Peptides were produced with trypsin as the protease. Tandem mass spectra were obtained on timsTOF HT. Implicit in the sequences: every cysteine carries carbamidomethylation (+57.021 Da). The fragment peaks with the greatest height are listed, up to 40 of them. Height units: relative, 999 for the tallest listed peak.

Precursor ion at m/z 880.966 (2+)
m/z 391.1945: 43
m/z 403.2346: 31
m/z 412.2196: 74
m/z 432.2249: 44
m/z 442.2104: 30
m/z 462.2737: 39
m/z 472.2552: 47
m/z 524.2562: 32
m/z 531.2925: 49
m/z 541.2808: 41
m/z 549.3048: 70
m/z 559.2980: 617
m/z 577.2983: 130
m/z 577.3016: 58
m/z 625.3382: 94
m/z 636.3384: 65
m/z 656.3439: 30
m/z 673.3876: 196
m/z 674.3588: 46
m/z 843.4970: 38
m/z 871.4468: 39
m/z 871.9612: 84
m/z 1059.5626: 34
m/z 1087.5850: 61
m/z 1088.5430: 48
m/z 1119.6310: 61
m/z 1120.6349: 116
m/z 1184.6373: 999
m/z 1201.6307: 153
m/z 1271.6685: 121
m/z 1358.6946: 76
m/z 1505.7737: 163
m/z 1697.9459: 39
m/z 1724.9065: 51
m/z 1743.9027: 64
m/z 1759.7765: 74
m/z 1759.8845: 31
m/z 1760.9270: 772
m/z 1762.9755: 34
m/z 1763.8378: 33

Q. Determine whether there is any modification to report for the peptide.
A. Affirmative: oxidation on M9.

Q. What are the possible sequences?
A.
1. VGVFSSPPM[+15.9949]GLLPQTSK [0.99]

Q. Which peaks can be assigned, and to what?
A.
673.3876  y6
843.4970  y8 +GL
1087.5850  y10 +PM[+15.9949]
1184.6373  y11 +P
1271.6685  y12 +S
636.3384  y12²⁺
1358.6946  y13 +S
1505.7737  y14 +F
403.2346  b4
577.2983  b6 +SS
674.3588  b7 +P
1088.5430  b11
1201.6307  b12 +L
1120.6349  y11-CH4SO
472.2552  b5-H2O
656.3439  b7-H2O
549.3048  a6
871.9612  p-H2O²⁺
1760.9270  p
625.3382  internal-PPM[+15.9949]GLL

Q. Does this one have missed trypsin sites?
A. Missed sites: 0.

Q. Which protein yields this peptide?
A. DUF3324 domain-containing protein (D1632_18080, A0A3M7L871), residues 211 to 227.